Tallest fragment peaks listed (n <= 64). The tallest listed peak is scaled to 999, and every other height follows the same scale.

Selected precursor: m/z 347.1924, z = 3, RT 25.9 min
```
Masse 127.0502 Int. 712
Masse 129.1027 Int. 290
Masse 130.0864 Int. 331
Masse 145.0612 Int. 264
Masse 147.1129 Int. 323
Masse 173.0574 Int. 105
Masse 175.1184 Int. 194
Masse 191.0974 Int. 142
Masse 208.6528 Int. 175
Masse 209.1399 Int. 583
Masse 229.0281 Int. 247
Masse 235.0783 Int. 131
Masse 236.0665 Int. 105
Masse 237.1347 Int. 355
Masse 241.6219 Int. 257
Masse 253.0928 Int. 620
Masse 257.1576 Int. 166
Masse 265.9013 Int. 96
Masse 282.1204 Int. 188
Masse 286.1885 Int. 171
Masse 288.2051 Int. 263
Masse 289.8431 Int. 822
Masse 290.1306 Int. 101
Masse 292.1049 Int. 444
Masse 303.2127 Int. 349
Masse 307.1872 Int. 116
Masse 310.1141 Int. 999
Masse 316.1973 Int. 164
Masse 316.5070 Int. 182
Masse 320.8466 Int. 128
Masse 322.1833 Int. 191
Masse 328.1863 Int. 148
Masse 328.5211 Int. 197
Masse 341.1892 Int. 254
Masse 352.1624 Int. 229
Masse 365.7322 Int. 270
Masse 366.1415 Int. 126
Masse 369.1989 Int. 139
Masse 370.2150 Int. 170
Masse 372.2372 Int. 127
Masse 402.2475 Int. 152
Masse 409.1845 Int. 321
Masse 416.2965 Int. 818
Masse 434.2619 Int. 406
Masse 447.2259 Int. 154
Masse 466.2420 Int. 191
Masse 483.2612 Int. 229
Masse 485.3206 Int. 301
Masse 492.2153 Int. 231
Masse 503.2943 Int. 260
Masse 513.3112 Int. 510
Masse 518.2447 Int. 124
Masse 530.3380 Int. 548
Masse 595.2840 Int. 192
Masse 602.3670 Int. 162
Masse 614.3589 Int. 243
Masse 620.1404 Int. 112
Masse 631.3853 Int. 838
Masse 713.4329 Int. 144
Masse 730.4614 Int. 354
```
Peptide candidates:
  GDHVTNLRK	99%
Cleavages seen: 8 of 8 | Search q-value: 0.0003 | Taxon: Homo sapiens | Observed mass: 1038.555 Da
Fragment matches:
147.11	y1
303.21	y2
416.30	y3
208.65	y3^2
530.34	y4
631.39	y5
316.20	y5^2
730.46	y6
365.73	y6^2
434.26	y7^2
289.84	y7^3
328.19	y8^3
173.06	b2
310.11	b3
409.18	b4
447.23	b8^2
129.10	y1-H2O
130.09	y1-NH3
286.19	y2-NH3
513.31	y4-NH3
257.16	y4-NH3^2
614.36	y5-NH3
307.19	y5-H2O^2
713.43	y6-NH3
483.26	y8-NH3^2
292.10	b3-H2O
492.22	b5-H2O
145.06	a2
282.12	a3
341.19	prec-H2O^3
209.14	internal-HV-CO
237.13	internal-HV
253.09	internal-DH
352.16	internal-DHV

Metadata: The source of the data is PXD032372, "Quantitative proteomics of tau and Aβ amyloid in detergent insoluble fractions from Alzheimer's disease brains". The specimen is from Homo sapiens. Sample details: material: frontal cortex; clinical group: Alzheimer's disease. The proteins underwent trypsin digestion. Data were collected with HCD fragmentation on Orbitrap Eclipse.